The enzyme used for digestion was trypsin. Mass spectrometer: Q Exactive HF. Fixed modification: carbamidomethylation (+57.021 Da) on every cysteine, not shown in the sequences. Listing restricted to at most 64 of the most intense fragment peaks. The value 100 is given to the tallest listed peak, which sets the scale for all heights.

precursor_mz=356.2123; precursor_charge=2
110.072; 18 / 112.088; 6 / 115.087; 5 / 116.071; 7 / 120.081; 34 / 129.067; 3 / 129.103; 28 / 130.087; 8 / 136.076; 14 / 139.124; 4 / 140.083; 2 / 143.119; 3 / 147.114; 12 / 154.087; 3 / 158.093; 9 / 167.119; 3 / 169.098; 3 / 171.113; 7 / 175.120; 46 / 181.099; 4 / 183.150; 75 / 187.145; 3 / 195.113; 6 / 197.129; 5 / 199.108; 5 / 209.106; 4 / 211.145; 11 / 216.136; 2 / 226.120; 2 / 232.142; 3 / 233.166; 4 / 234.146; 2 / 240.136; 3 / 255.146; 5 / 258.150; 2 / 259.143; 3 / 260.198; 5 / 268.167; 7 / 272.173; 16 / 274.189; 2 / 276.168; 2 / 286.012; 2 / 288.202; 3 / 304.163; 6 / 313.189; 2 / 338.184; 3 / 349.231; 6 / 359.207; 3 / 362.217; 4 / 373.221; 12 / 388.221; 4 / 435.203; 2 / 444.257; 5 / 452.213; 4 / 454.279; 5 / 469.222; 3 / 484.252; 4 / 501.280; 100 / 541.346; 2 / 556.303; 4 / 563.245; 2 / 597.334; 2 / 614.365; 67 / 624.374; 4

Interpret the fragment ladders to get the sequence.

A neutral mass of 710.410 Da follows from the precursor at m/z 356.2123 with charge 2+.

y series, reading in from the C-terminus, initial value water plus a proton (19.018):
y1 175.120: +156.102 = R
y2 276.168: +101.048 = T
y3 373.221: +97.053 = P
y4 444.257: +71.036 = A
y5 501.280: +57.023 = G
y6 614.365: +113.085 = L/I
End of the y ladder to MH+: 97.05 = P

Starting from a proton (1.007), the b series reads from the N-terminus:
b2 211.145: +210.138 = a gap that could be L/I + P
b3 268.167: +57.022 = G

Match: PLGAPTR, calculated mass 710.408 Da. Telling L from I takes more than these masses.

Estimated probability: 99%
Fragment ions: 112.088: Imm-R-NH3; 129.067: int. GA; 143.119: int. LG-CO; 158.093: y(1)-NH3; 169.098: int. AP; 171.113: int. LG; 175.120: y(1); 181.099: int. PT-H2O; 183.150: a(2); 199.108: int. PT; 211.145: b(2); 226.120: int. GAP; 259.143: y(2)-NH3; 268.167: b(3); 276.168: y(2); 373.221: y(3); 444.257: y(4); 484.252: y(5)-NH3; 501.280: y(5); 597.334: y(6)-NH3; 614.365: y(6)